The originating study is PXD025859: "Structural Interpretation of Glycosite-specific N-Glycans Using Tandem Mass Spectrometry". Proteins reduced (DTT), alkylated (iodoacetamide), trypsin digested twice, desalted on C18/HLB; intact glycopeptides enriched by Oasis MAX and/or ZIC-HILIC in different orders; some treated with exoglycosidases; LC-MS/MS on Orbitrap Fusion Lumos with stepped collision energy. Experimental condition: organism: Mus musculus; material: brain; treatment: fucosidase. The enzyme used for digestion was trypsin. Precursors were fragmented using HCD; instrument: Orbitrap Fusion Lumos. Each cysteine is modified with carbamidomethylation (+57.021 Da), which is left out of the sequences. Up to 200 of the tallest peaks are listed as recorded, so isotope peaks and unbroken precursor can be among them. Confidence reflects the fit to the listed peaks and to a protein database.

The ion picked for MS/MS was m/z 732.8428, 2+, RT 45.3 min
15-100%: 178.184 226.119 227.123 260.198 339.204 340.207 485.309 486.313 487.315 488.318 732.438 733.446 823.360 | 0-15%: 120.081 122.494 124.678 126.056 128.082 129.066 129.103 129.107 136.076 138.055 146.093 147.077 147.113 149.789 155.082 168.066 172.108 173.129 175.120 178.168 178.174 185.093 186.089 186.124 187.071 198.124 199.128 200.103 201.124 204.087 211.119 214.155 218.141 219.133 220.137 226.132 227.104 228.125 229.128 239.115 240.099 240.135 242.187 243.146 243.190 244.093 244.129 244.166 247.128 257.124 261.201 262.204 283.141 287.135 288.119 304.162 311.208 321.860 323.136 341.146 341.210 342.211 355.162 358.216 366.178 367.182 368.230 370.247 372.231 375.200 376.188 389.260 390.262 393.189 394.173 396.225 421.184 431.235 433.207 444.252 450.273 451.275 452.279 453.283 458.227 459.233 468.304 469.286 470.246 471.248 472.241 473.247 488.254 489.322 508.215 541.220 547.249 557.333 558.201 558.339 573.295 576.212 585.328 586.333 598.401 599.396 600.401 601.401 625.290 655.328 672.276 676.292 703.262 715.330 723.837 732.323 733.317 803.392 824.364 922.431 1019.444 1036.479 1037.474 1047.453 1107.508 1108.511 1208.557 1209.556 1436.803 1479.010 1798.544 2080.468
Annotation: y1 = 175.120, y2 = 304.162, y3 = 433.207, y4 = 547.249, y5 = 676.292, y6 = 823.360, y7 = 922.431, y8 = 1036.479, y9 = 1107.508, y10 = 1208.557, b2 = 257.124, y2-NH3 = 287.135, y8-NH3 = 1019.444, b2-H2O = 239.115, b2-NH3 = 240.099, b3-NH3 = 341.146, b6-NH3 = 625.290, prec-H2O(2+) = 723.837, imm(F) = 120.081, y6 13C = 824.364, y8 13C = 1037.474, y9 13C = 1108.511, y10 13C = 1209.556
Best match: QQTANVFENEER
Certainty: 99%
Alternative assignments: none
Modified residues: none; Formula: C60H93N19O24; Intensity explained: 12%; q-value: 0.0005; Specificity: one end was not made by the enzyme